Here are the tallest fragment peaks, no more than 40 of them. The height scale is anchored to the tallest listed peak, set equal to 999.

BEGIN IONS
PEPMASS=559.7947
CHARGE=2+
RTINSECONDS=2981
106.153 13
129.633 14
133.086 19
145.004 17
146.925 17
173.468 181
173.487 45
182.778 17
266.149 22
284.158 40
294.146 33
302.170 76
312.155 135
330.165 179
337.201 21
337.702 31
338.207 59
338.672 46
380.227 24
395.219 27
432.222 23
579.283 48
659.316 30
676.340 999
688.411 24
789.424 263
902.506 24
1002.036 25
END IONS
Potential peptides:
1. (ac)-SSILPFEQR	firm
Modified residues: acetylation on the N-terminus
Formula: C50H79N13O16
Monoisotopic mass: 1117.5768 Da
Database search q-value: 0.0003
Protein: Phosphomannomutase (pmm1, B6K160)
Organism: Schizosaccharomyces japonicus
Neutral mass: 1117.575 Da
What each peak is:
676.340 → y5
789.424 → y6
330.165 → b3
312.155 → b3-H2O
302.170 → a3
579.283 → y4
338.672 → y5^2
659.316 → y5-NH3
395.219 → y6^2
902.506 → y7
432.222 → y3

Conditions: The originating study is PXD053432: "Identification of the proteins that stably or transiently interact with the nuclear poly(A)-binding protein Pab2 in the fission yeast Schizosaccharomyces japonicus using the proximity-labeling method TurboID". The sample analysed here came from Schizosaccharomyces japonicus. Recorded for this sample: material: vegetative cells; genotype: Pab2-TurboID fusion; treatment: bait: Pab2-TurboID proximity labeling; extract: streptavidin enrichment of biotinylated proteins. The proteins underwent trypsin digestion. MS/MS on Orbitrap Fusion, fragmentation by HCD.